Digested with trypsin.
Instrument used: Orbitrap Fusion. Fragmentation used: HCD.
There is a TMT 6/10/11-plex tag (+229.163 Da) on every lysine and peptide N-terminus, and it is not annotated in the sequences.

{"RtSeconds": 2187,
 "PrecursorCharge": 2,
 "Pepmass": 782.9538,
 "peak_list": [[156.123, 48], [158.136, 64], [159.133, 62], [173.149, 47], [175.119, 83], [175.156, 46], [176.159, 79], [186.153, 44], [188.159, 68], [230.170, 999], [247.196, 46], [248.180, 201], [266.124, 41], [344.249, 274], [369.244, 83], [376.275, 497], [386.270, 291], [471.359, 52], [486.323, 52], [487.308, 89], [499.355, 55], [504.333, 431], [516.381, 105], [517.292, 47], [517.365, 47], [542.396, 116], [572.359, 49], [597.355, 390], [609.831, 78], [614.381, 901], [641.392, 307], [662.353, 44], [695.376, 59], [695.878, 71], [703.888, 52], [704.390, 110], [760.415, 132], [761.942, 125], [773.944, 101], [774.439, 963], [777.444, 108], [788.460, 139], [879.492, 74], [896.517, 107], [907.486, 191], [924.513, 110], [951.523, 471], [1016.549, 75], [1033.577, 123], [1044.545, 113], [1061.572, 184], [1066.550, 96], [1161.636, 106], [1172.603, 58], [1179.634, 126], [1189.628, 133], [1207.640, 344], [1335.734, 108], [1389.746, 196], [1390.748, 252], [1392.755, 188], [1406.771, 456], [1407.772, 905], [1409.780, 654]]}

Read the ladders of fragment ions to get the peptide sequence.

The 2+ precursor ion, m/z 782.9538, has neutral mass 1563.893 Da.

Stepping through the y ions from the C-terminus, beginning from water plus a proton (19.018):
y1 376.275: +357.257 = K(+229.16)
y2 504.333: +128.058 = Q
y3 641.392: +137.059 = H
y4 788.460: +147.068 = F
y5 951.523: +163.063 = Y
y6 1066.550: +115.027 = D
y7 1179.634: +113.084 = L/I
Remainder from the last y ion to MH+: 385.27 = R with the terminal +229.16

Reading from the N-terminal end, the b series starts at a proton (1.007):
b1 386.270: +385.263 = R with the terminal +229.16
b2 499.355: +113.085 = L/I
b3 614.381: +115.026 = D
b4 777.444: +163.063 = Y
b5 924.513: +147.069 = F
b6 1061.572: +137.059 = H
b7 1189.628: +128.056 = Q
Subtracting water and the last b ion from MH+: 357.26 = K(+229.16)

Result: RLDYFHQK, 1563.893 Da (calculated). Telling L from I takes more than these masses.

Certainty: firm
Peak assignments: 230.17 (intact tag), 266.12 (HQ internal), 376.28 (y1), 386.27 (b1), 471.36 (a2), 486.32 (y2-H2O), 487.31 (y2-NH3), 499.36 (b2), 504.33 (y2), 597.36 (b3-NH3), 614.38 (b3), 641.39 (y3), 760.42 (b4-NH3), 773.94 (precursor-H2O^2), 774.44 (precursor-NH3^2), 777.44 (b4), 788.46 (y4), 896.52 (a5), 907.49 (b5-NH3), 924.51 (b5), 951.52 (y5), 1033.58 (a6), 1044.55 (b6-NH3), 1061.57 (b6), 1066.55 (y6), 1161.64 (a7), 1172.60 (b7-NH3), 1179.63 (y7), 1189.63 (b7)